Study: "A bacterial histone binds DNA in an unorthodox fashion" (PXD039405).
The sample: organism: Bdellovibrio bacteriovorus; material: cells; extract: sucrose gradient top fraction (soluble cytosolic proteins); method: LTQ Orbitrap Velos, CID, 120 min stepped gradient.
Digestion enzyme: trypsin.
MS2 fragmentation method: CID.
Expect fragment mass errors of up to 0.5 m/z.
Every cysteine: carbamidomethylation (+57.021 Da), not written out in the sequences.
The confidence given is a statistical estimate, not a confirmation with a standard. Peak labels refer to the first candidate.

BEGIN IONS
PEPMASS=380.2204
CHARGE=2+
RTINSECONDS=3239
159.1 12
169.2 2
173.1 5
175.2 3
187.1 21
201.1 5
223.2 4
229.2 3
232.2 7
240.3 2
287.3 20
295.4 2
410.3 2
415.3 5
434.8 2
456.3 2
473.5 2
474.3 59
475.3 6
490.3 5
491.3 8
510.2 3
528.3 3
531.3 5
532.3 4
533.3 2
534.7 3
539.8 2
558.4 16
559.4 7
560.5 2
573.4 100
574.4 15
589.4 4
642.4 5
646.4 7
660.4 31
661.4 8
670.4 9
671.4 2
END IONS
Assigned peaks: 175.2 y1 +R | 232.2 y2 +G | 474.3 y4 +EL | 573.4 y5 +V | 287.3 y5^2+ | 660.4 y6 +S | 187.1 b2 +VS | 415.3 b4 +VE | 528.3 b5 +L | 456.3 y4-H2O | 642.4 y6-H2O | 159.1 a2 | 475.3 y4 isotope | 574.4 y5 isotope | 661.4 y6 isotope
Possible identities:
1. VSVELGR, 98%
Mods: none
Formula: C32H58N10O11
Measured neutral mass: 758.426 Da